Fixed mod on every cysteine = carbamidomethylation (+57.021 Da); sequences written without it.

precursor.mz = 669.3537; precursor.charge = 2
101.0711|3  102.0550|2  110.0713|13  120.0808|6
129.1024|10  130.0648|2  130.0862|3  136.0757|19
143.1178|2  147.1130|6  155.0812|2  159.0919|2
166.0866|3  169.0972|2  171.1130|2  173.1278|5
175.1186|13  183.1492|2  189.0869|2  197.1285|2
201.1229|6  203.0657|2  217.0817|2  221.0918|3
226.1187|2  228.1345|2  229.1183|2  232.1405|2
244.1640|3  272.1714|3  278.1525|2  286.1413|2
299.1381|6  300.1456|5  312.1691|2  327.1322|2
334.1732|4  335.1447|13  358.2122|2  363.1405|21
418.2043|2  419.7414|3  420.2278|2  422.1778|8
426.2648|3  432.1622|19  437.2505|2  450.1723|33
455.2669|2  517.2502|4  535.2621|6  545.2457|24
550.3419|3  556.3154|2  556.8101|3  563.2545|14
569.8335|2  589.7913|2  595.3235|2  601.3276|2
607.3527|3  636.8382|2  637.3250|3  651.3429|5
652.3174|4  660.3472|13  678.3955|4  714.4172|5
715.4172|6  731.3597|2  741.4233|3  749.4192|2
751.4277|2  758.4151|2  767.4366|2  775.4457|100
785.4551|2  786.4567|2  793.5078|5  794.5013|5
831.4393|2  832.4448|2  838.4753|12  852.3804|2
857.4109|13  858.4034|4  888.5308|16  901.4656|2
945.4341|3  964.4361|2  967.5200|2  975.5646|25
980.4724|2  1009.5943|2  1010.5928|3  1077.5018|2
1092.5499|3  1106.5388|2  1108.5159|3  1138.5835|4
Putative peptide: AN[Ammonia-loss]GHSLPAGLYVR
Confidence in the match: 0.70
Matched peaks: immonium H (110.0713); immonium Y (136.0757); internal GL-CO (143.1178); internal PA (169.0972); internal GL (171.1130); internal SL-CO (173.1278); y1 (175.1186); internal SL (201.1229); internal PAG (226.1187); internal GLY (334.1732); a4 (335.1447); b4 (363.1405); y3-NH3 (420.2278); a5 (422.1778); b5-H2O (432.1622); y3 (437.2505); b5 (450.1723); a6 (535.2621); b6-H2O (545.2457); y4 (550.3419); y10 2+ (556.8101); b6 (563.2545); y5 (607.3527); prec-H2O 2+ (660.3472); y6 (678.3955); b8 (731.3597); y7-NH3 (758.4151); y7 (775.4457); y8 (888.5308); b10 (901.4656); y9 (975.5646)

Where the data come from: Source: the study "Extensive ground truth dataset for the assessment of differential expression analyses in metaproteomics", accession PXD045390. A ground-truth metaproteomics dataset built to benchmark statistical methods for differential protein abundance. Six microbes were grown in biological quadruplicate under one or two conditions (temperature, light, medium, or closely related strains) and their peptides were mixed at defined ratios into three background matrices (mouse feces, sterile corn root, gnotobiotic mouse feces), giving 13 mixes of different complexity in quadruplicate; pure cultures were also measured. The digesting enzyme was trypsin. The instrument was Orbitrap Exploris 480, and the fragmentation method was HCD.